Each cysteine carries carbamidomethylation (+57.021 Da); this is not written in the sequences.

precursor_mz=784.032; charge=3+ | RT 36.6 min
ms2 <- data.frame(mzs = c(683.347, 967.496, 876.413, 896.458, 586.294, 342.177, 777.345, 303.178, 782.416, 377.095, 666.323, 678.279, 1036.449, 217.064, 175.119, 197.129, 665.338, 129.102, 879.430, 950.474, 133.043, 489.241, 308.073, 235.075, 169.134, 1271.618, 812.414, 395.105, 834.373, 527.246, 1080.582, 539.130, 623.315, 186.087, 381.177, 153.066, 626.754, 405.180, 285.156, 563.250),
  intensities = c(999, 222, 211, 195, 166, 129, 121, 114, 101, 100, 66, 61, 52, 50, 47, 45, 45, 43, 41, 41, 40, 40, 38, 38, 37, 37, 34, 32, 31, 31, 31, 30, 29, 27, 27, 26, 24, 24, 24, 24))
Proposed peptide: KEM[Oxidation]SADVVCM[Oxidation]SLANVPPGEQR (prob. 0.99)
PTMs: oxidation on M3 and oxidation on M10; Formula: C95H160N28O35S3; Calculated mass: 2349.0763 Da; Explained intensity: 94%; Backbone bonds with an ion: 15 of 20; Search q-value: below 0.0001; Order not shown by the fragments: K1-M3, S4-A5, M10-S11, G18-E19
Explained peaks: 175.119 (y1); 303.178 (y2); 489.241 (y4); 586.294 (y5); 683.347 (y6); 342.177 (y6^2+); 782.416 (y7); 896.458 (y8); 967.496 (y9); 1080.582 (y10); 405.180 (b3); 563.250 (b5); 678.279 (b6); 777.345 (b7); 876.413 (b8); 1036.449 (b9); 834.373 (b15^2+); 665.338 (y6-H2O); 666.323 (y6-NH3); 879.430 (y8-NH3); 950.474 (y9-NH3); 812.414 (b8-CH4SO); 626.754 (b11-H2O^2+); 169.134 (int VP-CO); 186.087 (int AN); 197.129 (int VP); 217.064 (int M[Oxidation]S-H2O); 235.075 (int M[Oxidation]S); 285.156 (int ANV); 308.073 (int CM[Oxidation]); 377.095 (int CM[Oxidation]S-H2O); 381.177 (int PPGE); 395.105 (int CM[Oxidation]S); 133.043 (immonium C(cam))

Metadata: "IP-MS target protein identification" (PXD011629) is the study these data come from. Sample conditions: material: SDS-PAGE gel band of immunoprecipitate; treatment: immunoprecipitation with monoclonal antibody; extract: antibody pull-down, in-gel digest. The digest was prepared with trypsin. Ion dissociation was performed by HCD.